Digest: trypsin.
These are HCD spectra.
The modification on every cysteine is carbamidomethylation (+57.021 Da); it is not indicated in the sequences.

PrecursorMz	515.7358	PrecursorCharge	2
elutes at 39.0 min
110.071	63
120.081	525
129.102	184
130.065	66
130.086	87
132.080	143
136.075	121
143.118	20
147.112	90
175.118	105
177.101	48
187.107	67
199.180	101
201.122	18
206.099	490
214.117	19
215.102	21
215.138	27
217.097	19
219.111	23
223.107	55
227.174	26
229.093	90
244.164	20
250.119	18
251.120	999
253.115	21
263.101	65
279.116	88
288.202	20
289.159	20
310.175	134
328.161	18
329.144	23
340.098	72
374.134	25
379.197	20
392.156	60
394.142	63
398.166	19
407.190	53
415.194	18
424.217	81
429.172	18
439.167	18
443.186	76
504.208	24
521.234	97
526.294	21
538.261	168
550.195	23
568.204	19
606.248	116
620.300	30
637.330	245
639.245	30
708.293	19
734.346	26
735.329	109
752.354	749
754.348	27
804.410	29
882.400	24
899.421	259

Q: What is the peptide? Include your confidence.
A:
1) MFDVNNYK - near certain

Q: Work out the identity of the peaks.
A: a2 (251.120), y6 (752.354), immonium F (120.081), y7 (899.421), y5 (637.330), y1-H2O (129.102), y4 (538.261), y2 (310.175), immonium Y (136.075), y6-NH3 (735.329), y4-NH3 (521.234), y1 (147.112), internal-NN (229.093), b2 (279.116), y1-NH3 (130.086), y3 (424.217), internal-DVNN (443.186), internal-DV-CO (187.107), internal-FD (263.101), b3 (394.142), internal-NNY (392.156), y3-NH3 (407.190), y5-NH3 (620.300), y6-H2O (734.346), y7-NH3 (882.400), internal-DVN (329.144), internal-DV (215.102), internal-VN (214.117), internal-VNN (328.161)

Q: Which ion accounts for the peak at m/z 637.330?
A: m/z 637.330 = y5; the last 5 residues (VNNYK), charge 1+.